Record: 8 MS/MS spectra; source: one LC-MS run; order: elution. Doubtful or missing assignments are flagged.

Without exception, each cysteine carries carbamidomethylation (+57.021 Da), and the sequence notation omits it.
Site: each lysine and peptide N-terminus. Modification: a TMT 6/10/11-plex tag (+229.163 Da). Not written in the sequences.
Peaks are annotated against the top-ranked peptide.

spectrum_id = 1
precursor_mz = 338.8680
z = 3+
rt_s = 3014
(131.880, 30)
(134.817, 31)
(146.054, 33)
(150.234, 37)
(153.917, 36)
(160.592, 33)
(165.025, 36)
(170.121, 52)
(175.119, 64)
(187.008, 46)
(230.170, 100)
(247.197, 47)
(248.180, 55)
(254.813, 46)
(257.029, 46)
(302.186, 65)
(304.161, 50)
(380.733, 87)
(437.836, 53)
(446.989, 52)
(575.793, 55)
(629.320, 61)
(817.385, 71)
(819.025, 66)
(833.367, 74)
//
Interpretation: none found

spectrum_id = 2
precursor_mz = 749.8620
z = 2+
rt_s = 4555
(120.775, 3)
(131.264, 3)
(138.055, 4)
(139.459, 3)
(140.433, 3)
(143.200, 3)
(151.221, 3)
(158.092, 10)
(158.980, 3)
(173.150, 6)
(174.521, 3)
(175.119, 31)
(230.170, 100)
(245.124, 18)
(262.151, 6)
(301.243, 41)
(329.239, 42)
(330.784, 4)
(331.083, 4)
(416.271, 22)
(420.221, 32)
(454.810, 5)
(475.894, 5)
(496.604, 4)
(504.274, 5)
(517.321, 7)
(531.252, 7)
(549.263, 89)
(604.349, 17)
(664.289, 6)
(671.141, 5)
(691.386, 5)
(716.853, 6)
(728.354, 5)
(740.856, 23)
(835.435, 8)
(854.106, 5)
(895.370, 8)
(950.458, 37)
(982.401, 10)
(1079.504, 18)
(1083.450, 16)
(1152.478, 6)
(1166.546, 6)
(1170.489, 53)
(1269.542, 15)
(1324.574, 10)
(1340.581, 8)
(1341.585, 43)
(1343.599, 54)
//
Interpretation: not identified

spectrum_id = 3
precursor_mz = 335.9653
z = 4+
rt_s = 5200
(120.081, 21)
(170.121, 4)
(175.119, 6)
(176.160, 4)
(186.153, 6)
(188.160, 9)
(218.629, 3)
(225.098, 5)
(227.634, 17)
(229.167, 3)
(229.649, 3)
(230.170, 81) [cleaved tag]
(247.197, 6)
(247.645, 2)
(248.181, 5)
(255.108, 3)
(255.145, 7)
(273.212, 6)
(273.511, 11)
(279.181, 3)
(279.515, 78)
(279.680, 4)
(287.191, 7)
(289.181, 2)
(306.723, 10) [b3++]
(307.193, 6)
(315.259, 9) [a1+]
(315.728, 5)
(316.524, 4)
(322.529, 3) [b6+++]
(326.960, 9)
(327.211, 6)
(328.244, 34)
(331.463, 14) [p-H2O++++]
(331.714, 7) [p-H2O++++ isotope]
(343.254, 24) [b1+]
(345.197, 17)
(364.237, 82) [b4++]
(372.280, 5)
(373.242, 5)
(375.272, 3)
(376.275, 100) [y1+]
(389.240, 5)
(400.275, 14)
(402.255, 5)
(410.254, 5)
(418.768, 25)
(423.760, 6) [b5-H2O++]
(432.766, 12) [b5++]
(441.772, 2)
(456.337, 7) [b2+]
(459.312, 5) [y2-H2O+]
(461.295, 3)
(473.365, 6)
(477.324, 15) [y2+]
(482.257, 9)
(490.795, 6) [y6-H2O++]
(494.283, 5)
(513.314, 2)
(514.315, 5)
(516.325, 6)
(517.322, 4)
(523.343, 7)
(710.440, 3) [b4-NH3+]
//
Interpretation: LLRDHTK (probable, 95%)

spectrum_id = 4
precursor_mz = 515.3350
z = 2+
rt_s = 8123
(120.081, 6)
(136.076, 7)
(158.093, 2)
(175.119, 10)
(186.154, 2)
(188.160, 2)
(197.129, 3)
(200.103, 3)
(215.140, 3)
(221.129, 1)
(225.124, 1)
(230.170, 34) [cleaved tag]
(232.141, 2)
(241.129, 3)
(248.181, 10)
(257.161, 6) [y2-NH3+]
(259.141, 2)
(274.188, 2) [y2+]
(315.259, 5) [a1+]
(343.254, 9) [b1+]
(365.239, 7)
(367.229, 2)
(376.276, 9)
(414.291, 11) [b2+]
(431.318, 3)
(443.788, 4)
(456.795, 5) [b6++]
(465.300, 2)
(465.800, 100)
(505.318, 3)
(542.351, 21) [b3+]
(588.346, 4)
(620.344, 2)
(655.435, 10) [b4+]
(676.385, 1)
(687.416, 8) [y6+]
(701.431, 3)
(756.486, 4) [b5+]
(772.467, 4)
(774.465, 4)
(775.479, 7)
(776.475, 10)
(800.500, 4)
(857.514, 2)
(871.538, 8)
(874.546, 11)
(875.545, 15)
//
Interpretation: LAQLTRV (likely, 80%); alternatively another sequence or form (unlikely, 20%)

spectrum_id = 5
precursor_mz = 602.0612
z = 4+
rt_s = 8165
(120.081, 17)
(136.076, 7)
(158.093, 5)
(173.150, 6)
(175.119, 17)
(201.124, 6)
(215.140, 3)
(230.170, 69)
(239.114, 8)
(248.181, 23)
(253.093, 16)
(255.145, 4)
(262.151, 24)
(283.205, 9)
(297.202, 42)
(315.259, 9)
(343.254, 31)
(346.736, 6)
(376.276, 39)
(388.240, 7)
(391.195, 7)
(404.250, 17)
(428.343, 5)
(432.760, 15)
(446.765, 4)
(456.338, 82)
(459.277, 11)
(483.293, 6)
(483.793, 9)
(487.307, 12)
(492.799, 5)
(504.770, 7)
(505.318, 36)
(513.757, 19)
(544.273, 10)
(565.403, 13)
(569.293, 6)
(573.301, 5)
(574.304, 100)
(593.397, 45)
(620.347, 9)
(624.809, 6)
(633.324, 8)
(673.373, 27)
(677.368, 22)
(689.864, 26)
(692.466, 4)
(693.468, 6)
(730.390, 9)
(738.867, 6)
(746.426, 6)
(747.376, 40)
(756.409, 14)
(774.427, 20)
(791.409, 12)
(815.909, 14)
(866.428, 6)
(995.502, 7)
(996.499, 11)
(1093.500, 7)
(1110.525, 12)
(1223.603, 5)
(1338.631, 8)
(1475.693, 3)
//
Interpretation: none found

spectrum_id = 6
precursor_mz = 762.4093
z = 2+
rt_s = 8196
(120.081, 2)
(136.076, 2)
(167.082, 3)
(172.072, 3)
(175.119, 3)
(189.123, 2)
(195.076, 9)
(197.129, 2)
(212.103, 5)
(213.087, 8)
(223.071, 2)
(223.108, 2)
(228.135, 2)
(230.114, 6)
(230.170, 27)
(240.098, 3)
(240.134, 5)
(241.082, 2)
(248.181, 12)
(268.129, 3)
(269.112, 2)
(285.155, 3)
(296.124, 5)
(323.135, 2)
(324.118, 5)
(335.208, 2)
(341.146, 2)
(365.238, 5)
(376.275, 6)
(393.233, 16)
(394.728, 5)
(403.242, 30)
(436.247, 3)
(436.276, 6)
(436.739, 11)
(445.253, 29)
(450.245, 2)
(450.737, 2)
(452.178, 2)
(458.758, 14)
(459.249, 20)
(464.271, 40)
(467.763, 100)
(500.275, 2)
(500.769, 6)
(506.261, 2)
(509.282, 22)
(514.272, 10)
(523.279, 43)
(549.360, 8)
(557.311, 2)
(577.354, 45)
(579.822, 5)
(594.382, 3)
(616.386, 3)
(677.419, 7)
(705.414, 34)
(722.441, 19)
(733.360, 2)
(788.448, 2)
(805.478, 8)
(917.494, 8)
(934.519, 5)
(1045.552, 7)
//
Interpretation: no confident match

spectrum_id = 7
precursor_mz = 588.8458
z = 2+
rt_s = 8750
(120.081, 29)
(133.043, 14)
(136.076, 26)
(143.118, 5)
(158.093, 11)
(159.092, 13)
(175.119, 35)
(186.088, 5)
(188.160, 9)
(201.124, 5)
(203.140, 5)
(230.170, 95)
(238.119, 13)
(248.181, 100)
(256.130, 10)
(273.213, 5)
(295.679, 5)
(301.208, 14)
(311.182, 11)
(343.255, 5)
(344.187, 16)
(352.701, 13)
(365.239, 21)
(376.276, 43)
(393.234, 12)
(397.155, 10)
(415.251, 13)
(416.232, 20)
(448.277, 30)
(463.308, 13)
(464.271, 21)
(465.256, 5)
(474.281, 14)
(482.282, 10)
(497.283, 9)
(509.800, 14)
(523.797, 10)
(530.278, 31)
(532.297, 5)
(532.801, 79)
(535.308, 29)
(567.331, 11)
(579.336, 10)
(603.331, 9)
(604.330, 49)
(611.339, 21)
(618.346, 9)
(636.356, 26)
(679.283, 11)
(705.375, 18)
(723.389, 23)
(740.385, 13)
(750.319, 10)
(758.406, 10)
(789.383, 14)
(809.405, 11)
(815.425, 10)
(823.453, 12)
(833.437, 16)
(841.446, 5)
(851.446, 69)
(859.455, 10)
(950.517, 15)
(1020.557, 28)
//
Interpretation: unassigned

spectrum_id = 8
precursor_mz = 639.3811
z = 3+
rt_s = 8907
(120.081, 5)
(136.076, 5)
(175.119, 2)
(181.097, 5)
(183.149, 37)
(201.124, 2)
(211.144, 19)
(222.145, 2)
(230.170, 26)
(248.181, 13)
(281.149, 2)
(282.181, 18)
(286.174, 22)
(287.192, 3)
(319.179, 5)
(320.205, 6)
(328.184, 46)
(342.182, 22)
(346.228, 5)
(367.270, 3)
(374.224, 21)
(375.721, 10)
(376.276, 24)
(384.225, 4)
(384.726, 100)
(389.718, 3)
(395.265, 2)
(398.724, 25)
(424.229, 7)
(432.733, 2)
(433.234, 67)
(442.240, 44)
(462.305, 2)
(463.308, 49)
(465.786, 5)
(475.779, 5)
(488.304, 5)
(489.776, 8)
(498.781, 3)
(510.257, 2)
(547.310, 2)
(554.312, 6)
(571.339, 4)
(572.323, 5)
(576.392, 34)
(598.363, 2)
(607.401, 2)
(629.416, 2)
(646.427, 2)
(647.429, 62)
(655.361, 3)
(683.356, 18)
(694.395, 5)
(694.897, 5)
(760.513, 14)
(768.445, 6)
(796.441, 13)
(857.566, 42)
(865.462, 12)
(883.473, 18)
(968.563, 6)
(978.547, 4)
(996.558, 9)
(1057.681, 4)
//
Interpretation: unknown

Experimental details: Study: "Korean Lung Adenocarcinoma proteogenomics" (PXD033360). Sampled organism(s): Homo sapiens. The sample: material: lung tissue; clinical group: never-smoker lung adenocarcinoma without EGFR or ALK alteration; extract: tryptic peptides, high-pH reversed-phase fraction, global proteome; fraction: 18. Enzyme used for proteolysis: trypsin. Instrument used: Q Exactive. Fragmentation used: HCD.